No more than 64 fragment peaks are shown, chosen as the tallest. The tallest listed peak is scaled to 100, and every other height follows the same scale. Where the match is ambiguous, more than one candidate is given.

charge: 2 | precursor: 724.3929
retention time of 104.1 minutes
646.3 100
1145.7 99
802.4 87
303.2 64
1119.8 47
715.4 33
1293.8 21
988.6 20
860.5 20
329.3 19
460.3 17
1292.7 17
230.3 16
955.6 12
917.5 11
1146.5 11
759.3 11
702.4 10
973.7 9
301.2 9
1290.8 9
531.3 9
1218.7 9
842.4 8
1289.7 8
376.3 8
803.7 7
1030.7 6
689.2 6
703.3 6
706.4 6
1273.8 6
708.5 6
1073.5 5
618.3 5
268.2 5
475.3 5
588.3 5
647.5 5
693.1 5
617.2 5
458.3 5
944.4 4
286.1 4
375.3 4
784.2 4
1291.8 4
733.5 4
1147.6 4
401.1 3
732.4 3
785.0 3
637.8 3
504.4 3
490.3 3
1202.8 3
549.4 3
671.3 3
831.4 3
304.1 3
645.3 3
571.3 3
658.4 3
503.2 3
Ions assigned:
y3 +GAR: 303.2
y5 +GD: 475.3
y6 +L: 588.3
y8 +LT: 802.4
y9 +D: 917.5
y10 +A: 988.6
y11 +M: 1119.8
b1 +(tmt)-V: 329.3
b2 +M: 460.3
b3 +A: 531.3
b4 +D: 646.3
b5 +L: 759.3
b6 +T: 860.5
b7 +L: 973.7
b8 +G: 1030.7
b9 +D: 1145.7
b11 +GA: 1273.8
y6-NH3: 571.3
b6-H2O: 842.4
b7-H2O: 955.6
a1: 301.2
a4: 618.3
prec-H2O²⁺: 715.4
b4 iso1: 647.5
Rank 1: (tmt)-VMADLTLGDGAR (0.99)
Modified residues: a TMT 6/10/11-plex tag on the N-terminus | Molecular formula: C58[13C]4H107N16[15N]O20S | Calculated monoisotopic mass: 1446.7704 Da | Intensity explained: 72% | Source protein: Lupus brain antigen (PAPYR_5021, A0ABQ8UKL9) | Species: Paratrimastix pyriformis | Observed mass: 1446.771 Da

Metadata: Taxon: Paratrimastix pyriformis. Recorded for this sample: material: cells; tmt channels: differential centrifugation subcellular fractions (LOPIT). Digestion was done with trypsin. Instrument used: Orbitrap Fusion. Fragmentation used: CID. Fragment tolerance: 0.5 m/z.